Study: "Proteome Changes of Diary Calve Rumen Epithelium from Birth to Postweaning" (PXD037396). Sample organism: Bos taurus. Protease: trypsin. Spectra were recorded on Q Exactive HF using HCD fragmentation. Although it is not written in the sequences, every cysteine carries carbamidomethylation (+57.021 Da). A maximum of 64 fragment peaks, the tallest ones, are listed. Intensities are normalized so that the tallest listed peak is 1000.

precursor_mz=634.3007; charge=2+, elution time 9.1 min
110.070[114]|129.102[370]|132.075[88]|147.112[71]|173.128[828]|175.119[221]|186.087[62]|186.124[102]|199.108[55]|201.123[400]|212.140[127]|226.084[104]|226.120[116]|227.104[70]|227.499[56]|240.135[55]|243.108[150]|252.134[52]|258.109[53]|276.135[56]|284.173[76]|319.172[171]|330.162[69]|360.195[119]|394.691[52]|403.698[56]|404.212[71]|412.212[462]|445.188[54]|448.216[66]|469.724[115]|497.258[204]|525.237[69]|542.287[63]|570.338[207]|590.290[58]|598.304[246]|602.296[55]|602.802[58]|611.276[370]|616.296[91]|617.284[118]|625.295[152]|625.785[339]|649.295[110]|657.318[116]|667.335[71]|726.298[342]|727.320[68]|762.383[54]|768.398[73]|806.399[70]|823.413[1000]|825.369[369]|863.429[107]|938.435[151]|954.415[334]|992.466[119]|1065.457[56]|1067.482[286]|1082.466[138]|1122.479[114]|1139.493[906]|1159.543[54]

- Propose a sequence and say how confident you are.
  KGQEVDYEGSR [almost certain]

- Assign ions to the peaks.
  175.119 = y1, 186.124 = b2, 319.172 = y3, 448.216 = y4, 542.287 = b5, 611.276 = y5, 625.295 = parent-H2O++, 625.785 = parent-NH3++, 657.318 = b6, 726.298 = y6, 825.369 = y7, 954.415 = y8, 1065.457 = y9-NH3, 1082.466 = y9, 1122.479 = y10-NH3, 1139.493 = y10

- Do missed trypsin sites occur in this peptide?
  Uncut after K1; total 1.

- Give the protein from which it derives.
  Protein disulfide-isomerase A4 (PDIA4, Q29RV1), residues 144 to 154.

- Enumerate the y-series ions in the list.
  y1, y3, y4, y5, y6, y7, y8, y9 and y10.